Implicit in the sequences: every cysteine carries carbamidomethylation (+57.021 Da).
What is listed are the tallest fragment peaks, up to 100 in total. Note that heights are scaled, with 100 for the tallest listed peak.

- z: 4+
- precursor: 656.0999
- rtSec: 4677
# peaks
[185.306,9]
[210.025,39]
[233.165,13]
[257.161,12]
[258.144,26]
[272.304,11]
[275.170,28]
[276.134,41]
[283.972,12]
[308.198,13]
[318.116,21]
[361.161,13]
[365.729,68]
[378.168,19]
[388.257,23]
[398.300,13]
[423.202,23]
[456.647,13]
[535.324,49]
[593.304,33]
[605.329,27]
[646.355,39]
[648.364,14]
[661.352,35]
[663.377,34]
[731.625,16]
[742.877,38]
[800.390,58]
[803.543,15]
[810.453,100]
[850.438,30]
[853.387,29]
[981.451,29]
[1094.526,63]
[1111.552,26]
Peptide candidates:
#1 GLEGHVMEQLKVYDVIFQFIQK - 0.99
Modifications: none
Chemical formula: C122H189N29O33S
Matched intensity: 66%
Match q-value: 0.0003
Taxon: Arabidopsis thaliana
Residues whose order the peaks leave open: G1-V6, M7-E8, K11-V12, V15-I16, Q21-K22
Fragment matches: y6 = 810.453, b10 = 1094.526, b14(2+) = 800.390, y4 = 535.324, FQ internal = 276.134, y5-NH3 = 646.355, b13(2+) = 742.877, b12(2+) = 661.352, y5 = 663.377, b6 = 593.304, b9 = 981.451, b8 = 853.387, y2 = 275.170, y2-NH3 = 258.144, FQF internal = 423.202, y3 = 388.257, VYD internal = 378.168, y2-H2O = 257.161

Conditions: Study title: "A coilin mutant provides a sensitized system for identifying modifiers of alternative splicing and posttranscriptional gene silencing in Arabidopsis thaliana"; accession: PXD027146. Sample: Arabidopsis thaliana. Conditions of this sample: strain: Col-0; material: seedlings; time: 2 weeks old. Proteins were digested with trypsin. The fragmentation method was HCD, and the measurements were made on Q Exactive.